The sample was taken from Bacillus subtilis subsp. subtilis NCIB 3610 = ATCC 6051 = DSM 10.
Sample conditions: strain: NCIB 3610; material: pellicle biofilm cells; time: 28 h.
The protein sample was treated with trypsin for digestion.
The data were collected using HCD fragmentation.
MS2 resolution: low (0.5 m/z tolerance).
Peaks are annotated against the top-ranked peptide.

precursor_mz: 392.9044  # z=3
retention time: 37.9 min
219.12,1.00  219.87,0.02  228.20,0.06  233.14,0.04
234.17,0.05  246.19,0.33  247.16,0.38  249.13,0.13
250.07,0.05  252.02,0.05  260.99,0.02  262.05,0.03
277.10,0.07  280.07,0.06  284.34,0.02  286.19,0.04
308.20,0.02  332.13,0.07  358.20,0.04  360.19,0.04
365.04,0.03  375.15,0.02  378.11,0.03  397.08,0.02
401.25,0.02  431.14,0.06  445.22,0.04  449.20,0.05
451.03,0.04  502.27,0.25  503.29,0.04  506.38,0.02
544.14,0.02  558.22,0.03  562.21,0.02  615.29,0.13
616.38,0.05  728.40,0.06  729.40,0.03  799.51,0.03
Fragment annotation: 332.13 (y3) | 445.22 (y4) | 502.27 (y5) | 615.29 (y6) | 308.20 (y6++) | 728.40 (y7) | 799.51 (y8) | 277.10 (b2) | 378.11 (b3) | 449.20 (b4) | 562.21 (b5) | 431.14 (b4-H2O) | 249.13 (a2) | 503.29 (y5 13C) | 616.38 (y6 13C) | 729.40 (y7 13C)
Proposed peptide: FETAILGLGKK [0.99]
Modifications: none
Elemental formula: C55H93N13O15
Theoretical neutral mass: 1175.6914 Da
Error: -0.0 ppm
Matched intensity: 31%
Taxon: Bacillus subtilis
Precursor neutral mass: 1175.691 Da
Residues whose order the peaks leave open: F1-E2, G9-K11